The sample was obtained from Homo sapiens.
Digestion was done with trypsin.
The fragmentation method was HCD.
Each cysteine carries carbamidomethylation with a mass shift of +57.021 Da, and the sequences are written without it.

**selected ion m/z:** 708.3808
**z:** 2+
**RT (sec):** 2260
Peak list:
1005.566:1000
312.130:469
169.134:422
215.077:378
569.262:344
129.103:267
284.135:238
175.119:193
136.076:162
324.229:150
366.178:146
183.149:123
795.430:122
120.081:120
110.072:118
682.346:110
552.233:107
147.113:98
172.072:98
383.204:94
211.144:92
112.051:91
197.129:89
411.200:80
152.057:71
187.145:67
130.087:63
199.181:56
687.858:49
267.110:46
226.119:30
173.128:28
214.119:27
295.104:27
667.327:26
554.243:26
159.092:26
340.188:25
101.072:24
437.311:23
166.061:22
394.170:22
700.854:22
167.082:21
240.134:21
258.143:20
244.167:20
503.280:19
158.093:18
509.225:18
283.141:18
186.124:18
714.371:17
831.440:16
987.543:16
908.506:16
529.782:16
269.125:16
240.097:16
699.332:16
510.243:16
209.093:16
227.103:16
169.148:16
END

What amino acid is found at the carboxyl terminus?
R = arginine.

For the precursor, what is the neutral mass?
It is 1414.747 Da, since (m/z − 1.00728) × 2 gives that value.

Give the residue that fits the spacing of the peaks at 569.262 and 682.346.
Taking the difference yields 113.084, in agreement with leucine or isoleucine (L/I), residue mass 113.084.

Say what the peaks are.
y1 +R at 175.119; y4 +PCH at 569.262; y5 +I at 682.346; y6 +L at 795.430; y7 +I at 908.506; y8 +P at 1005.566; b2 +(carb)-GN at 215.077; b3 +P at 312.130; b4 +V at 411.200; y1-NH3 at 158.093; y4-NH3 at 552.233; b3-NH3 at 295.104; b4-NH3 at 394.170; a3 at 284.135; a4 at 383.204; int(PV-CO) at 169.134; int(PI-CO) at 183.149; int(PV) at 197.129; int(PI) at 211.144; int(PIL) at 324.229; int(PILI) at 437.311; imm H at 110.072

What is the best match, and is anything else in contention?
(carb)-GNPVPILIPCHR, probability 99%

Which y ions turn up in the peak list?
y1, y4, y5, y6, y7 and y8.